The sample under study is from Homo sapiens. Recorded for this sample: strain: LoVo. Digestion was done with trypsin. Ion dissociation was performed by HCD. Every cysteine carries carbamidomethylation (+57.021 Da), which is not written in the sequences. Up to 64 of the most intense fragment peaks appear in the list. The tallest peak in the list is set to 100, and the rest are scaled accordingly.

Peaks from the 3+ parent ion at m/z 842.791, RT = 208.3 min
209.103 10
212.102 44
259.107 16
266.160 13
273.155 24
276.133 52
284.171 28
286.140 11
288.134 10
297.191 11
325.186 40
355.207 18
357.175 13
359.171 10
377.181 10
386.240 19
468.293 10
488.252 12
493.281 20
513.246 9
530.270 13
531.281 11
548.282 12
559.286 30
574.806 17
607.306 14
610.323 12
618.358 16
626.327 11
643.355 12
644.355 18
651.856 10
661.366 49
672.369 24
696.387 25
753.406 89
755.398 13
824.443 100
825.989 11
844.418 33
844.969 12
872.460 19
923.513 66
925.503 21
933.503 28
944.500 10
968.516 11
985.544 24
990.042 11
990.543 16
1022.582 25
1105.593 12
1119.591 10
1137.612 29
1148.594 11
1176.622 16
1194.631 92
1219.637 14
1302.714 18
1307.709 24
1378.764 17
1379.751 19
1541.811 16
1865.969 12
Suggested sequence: (+43.01)-FQTKIPNIYAIGDVVAGPMLAHK
Reliability: fairly high, 85%
Next best: FQTK(+43.01)IPNIYAIGDVVAGPMLAHK (very low, 10%)
Too few site-determining ions to place the modification firmly.
Mods: carbamylation on the N-terminus; Monoisotopic mass: 2525.3465 Da; Share of listed intensity explained: 73%; Protein's organism: Homo sapiens; Neutral mass: 2525.351 Da; Residues whose order the peaks leave open: F1-K4, P6-N7, P18-M19, H22-K23
Assigned peaks for the first candidate:
209.103 internal AH
212.102 internal PN
266.160 y(2)-H2O+
284.171 y(2)+
286.140 internal IGD
325.186 internal IPN
355.207 y(3)+
357.175 internal AIGD
468.293 y(4)+
488.252 internal PNIY
493.281 b(8)++
530.270 b(4)-H2O+
548.282 b(4)+
559.286 internal PNIYA
574.806 b(9)++
610.323 b(10)++
643.355 b(5)-H2O+
661.366 b(5)+
672.369 internal PNIYAI
696.387 y(6)+
753.406 y(7)+
824.443 y(8)+
872.460 b(7)+
923.513 y(9)+
933.503 y(18)++
968.516 b(8)-NH3+
985.544 b(8)+
990.042 y(19)++
990.543 y(19)++ isotope
1022.582 y(10)+
1119.591 y(11)-H2O+
1137.612 y(11)+
1148.594 b(9)+
1176.622 y(12)-H2O+
1194.631 y(12)+
1219.637 b(10)+
1307.709 y(13)+
1378.764 y(14)+
1541.811 y(15)+
1865.969 y(18)+